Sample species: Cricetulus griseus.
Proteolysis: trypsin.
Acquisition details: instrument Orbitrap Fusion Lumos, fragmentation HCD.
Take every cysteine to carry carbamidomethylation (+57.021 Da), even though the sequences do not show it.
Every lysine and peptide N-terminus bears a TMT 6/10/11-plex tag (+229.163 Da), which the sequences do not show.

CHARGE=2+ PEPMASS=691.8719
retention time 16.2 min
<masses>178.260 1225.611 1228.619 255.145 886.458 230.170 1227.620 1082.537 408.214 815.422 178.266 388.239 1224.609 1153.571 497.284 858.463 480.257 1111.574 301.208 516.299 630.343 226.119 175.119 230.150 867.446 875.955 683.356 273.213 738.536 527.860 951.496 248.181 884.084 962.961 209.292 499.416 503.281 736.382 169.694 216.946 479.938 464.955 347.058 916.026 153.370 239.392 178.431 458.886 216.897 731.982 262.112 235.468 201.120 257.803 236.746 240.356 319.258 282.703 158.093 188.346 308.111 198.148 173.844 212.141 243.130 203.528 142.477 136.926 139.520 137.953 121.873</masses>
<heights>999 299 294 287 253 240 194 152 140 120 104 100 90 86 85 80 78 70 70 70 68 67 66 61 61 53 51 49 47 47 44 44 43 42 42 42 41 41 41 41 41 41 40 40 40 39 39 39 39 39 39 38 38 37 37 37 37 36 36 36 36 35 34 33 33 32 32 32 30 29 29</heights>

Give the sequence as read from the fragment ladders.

With a charge of 2+, the precursor at m/z 691.8719 amounts to 1381.729 Da as a neutral molecule.

The y-ion series, read from the C-terminus, with a start of 19.018 (water plus a proton):
y1 175.119: +156.101 = R
y ion 497.284: +322.165 = unidentified residues
y ion 867.446: +370.162 = unidentified residues
y ion 1082.537: +215.091 = a mass that would fit N + T, or Q + S
MH+ - last y ion: 300.20 = A with the terminal +229.16

b ions: N-terminus first, starting mass one proton (1.007):
b1 301.208: +300.201 = A with the terminal +229.16
b2 388.239: +87.031 = S
b3 516.299: +128.060 = Q
b4 630.343: +114.044 = N
b6 815.422: +185.079 = a mass that would fit A + N, or G + Q
b7 886.458: +71.036 = A
b9 1111.574: +225.116 = a mass that would fit P + Q
Whole peptide (MH+, less water) minus the last b ion: 253.15 = a mass that would fit P + R

Across the two ladders, b 1111.574 to the complement of y 175.119: 97.05 = P

Result: ASQN[185.079 Da]A[225.116 Da]PR, incomplete where a mass is shown.

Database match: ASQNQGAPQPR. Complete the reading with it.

- QG: calculated 185.080, observed 185.079
- PQ: calculated 225.111, observed 225.116
The peptide's calculated mass is 1381.727 Da.

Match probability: 0.99
Ions assigned:
- y1-17, 158.093
- y1, 175.119
- internal GAP, 226.119
- whole tag, 230.170
- y2-17, 255.145
- a1, 273.213
- b1, 301.208
- b2, 388.239
- y4-17, 480.257
- y4, 497.284
- b3, 516.299
- b4, 630.343
- parent-17^2, 683.356
- y7-17, 736.382
- b6, 815.422
- a7, 858.463
- y8, 867.446
- b7, 886.458
- y10, 1082.537
- b9, 1111.574